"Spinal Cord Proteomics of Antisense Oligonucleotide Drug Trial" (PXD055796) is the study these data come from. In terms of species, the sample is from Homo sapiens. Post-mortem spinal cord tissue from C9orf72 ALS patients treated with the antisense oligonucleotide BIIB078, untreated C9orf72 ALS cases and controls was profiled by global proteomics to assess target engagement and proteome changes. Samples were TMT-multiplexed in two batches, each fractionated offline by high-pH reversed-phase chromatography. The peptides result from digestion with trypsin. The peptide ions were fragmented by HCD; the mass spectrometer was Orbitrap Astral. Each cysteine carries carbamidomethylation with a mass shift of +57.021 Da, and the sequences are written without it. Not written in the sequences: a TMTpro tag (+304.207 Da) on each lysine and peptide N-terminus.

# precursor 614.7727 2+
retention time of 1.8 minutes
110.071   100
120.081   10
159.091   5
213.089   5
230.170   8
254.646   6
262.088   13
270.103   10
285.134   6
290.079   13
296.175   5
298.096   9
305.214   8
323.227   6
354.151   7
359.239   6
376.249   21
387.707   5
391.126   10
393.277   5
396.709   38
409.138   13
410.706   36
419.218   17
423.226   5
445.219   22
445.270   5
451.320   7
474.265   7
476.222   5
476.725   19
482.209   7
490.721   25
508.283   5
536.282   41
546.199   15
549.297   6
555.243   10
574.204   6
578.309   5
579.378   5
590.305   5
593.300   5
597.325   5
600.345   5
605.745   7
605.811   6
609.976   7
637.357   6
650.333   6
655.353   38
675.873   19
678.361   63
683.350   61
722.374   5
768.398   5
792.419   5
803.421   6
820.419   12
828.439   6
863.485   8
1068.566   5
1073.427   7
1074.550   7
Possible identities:
  ACFHCET [probable]
PTMs: only the fixed ones; Theoretical neutral mass: 1227.5337 Da; Explained intensity: 52%; Backbone bonds with an ion: 6 of 6; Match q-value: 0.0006; Residues whose order the peaks leave open: none
Fragment assignments:
y3+	409.138
y4+	546.199
b1+	376.249
b2+	536.282
b3+	683.350
b4+	820.419
b4++	410.706
b5++	490.721
b6++	555.243
y3-H2O+	391.126
a2+	508.283
a3+	655.353
HC-CO internal	270.103
FH internal	285.134
CE internal	290.079
HC internal	298.096
FHCE internal	574.204
imm. H	110.071
imm. F	120.081
whole tag	305.214